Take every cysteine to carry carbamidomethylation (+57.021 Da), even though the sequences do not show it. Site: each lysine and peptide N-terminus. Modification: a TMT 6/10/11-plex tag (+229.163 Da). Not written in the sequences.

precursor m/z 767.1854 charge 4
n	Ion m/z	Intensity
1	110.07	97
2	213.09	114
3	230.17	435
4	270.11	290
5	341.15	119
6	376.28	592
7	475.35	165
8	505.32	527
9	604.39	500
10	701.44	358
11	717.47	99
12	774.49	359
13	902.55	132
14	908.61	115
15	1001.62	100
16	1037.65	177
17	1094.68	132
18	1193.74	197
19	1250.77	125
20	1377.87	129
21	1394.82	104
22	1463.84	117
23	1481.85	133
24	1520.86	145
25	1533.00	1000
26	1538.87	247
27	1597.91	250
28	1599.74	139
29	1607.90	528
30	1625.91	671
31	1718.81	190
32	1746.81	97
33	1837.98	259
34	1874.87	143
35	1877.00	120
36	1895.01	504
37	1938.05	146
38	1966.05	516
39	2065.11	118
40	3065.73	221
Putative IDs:
- KALHEGVGSGSGSPDGAVVQGLVEK (confident, 99%)
Theoretical neutral mass: 3064.7125 Da
Intensity explained: 79%
Protein match: Laminin subunit gamma-2 (LAMC2, Q13753)
Position in protein: 795-819
Species: Homo sapiens
Assignments: 1625.91 is b(13)+, 376.28 is y(1)+, 1607.90 is b(13)-H2O+, 505.32 is y(2)+, 1966.05 is b(17)+, 1895.01 is b(16)+, 604.39 is y(3)+, 230.17 is tag ion, 774.49 is y(5)+, 270.11 is int(PDG), 1837.98 is b(15)+, 1597.91 is a(13)+, 1538.87 is b(12)+, 3065.73 is precursor+, 1193.74 is b(7)+, 1037.65 is b(5)+, 1938.05 is a(17)+, 1520.86 is b(12)-H2O+, 1481.85 is b(11)+, 1094.68 is b(6)+, 902.55 is y(6)+, 1250.77 is b(8)+, 1877.00 is b(16)-H2O+, 341.15 is int(PDGA), 2065.11 is b(18)+, 1463.84 is b(11)-H2O+, 908.61 is b(4)+, 213.09 is int(PD), 1394.82 is b(10)+, 1001.62 is y(7)+, 717.47 is y(4)+, 110.07 is imm H

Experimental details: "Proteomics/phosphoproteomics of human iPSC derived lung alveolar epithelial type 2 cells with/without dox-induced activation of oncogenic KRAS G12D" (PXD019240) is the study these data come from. Organism: Homo sapiens. Sample details: strain: iPSC line with NKX2-1 GFP and SFTPC tdTomato reporters; material: iPSC-derived alveolar epithelial type 2 cells; genotype: doxycycline-inducible KRAS G12D in AAVS1; extract: whole proteome; tmt mix: doxycycline vs vehicle. Protease used: trypsin. Instrument for these spectra: Q Exactive HF-X. Multiply charged fragments may be listed at their singly charged m/z, since the data were charge-deconvoluted.